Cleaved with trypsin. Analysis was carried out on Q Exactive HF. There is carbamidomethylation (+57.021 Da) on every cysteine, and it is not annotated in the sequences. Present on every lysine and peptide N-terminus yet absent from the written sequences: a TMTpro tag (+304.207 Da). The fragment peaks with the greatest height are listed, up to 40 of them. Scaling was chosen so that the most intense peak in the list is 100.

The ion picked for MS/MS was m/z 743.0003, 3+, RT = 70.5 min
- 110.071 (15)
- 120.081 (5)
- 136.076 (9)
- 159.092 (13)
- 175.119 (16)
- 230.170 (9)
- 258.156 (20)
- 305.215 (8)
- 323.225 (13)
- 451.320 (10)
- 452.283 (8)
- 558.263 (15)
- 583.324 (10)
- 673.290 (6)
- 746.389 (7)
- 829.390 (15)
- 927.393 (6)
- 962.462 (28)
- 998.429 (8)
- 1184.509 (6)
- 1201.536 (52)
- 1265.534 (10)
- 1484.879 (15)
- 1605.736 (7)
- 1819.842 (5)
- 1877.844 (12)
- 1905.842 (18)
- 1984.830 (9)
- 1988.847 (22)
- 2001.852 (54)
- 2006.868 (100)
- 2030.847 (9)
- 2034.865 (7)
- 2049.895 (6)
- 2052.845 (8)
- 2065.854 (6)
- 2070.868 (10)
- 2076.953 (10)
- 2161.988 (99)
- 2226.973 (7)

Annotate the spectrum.
175.119 y1 +R | 1265.534 y10 | 452.283 b1 +F | 583.324 b2 +M | 746.389 b3 +Y | 962.462 b5 +TD | 1605.736 b10 | 1905.842 b13 +NGE | 258.156 y2-CH4SO | 558.263 y5-CH4SO | 673.290 y6-CH4SO | 829.390 y7-CH4SO | 1201.536 y10-CH4SO | 2034.865 b14-H2O | 1877.844 a13 | 120.081 immonium F | 136.076 immonium Y | 159.092 immonium W | 305.215 tag ion

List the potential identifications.
* FMYTDWADRDNGEM[Oxidation]R: 99%

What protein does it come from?
Neuroligin-2 (Nlgn2, Q62888), residues 433 to 447.

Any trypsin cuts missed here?
1 skipped, after R9.